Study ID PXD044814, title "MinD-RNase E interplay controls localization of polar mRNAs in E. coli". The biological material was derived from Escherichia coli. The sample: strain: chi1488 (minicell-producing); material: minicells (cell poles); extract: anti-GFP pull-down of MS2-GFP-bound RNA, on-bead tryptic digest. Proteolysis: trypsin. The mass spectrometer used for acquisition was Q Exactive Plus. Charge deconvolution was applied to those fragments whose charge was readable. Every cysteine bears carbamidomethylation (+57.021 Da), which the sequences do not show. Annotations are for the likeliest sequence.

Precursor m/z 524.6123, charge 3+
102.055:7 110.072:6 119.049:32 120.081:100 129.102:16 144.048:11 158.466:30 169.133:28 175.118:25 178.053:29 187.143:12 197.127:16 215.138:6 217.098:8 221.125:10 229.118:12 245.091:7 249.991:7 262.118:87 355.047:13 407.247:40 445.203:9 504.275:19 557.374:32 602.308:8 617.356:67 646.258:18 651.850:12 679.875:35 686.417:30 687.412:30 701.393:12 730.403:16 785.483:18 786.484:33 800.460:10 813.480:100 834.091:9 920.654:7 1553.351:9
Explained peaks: 175.118 y1, 504.275 y4, 617.356 y5, 813.480 y7, 407.247 y7++, 646.258 b6
Rank 1: M[+15.9949]ANQANIPVITLDR
Certainty: 90%
Could also be: none in contention
Modifications: oxidation on M1 | Formula: C66H114N20O22S | Explained intensity: 28% | Cleavages seen: 5 of 13 | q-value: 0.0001 | Neutral mass: 1570.815 Da | Residues whose order the peaks leave open: M1-N6, P8-V9, T11-D13